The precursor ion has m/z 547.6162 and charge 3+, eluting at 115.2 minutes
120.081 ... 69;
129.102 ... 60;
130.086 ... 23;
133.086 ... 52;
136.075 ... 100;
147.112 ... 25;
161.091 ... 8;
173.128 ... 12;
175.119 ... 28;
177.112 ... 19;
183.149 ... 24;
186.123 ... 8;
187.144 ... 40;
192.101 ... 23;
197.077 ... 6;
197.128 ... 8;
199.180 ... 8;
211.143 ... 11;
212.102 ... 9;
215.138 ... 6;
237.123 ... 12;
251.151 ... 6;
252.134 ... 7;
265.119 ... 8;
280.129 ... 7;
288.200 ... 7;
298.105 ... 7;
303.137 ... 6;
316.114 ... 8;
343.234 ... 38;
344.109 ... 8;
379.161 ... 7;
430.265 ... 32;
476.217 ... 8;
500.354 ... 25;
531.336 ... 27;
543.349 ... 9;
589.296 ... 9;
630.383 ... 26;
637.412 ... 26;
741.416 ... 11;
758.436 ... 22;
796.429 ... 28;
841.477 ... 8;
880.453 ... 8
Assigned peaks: 120.081 = imm. F | 129.102 = y1-18 | 130.086 = y1-17 | 136.075 = imm. Y | 147.112 = y1 | 183.149 = int. PL-28 | 197.128 = int. PV | 211.143 = int. PL | 212.102 = int. NP | 237.123 = a2 | 265.119 = b2 | 343.234 = y3 | 379.161 = b3 | 430.265 = y4 | 476.217 = b4 | 543.349 = y5 | 589.296 = b5 | 630.383 = y6 | 741.416 = y7-17 | 758.436 = y7 | 841.477 = y8-64
Interpretation: YTNPLFM[+15.9949]QSISPVK
Certainty: 99%
Modifications: oxidation on M7
Formula: C75H117N17O22S
Theoretical neutral mass: 1639.8280 Da
Intensity explained: 58%
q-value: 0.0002
Source protein: SRP-independent targeting protein 3 (PHO88, P38264)
Location: 115-128
Species: Saccharomyces cerevisiae
Observed mass: 1639.827 Da

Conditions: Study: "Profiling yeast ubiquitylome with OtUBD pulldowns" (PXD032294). The analysed material came from Saccharomyces cerevisiae. Sample details: material: whole cell lysate, affinity pulldown eluate; medium: YPD; time: mid-exponential phase. Proteins were digested with trypsin. Analysis was carried out on Q Exactive.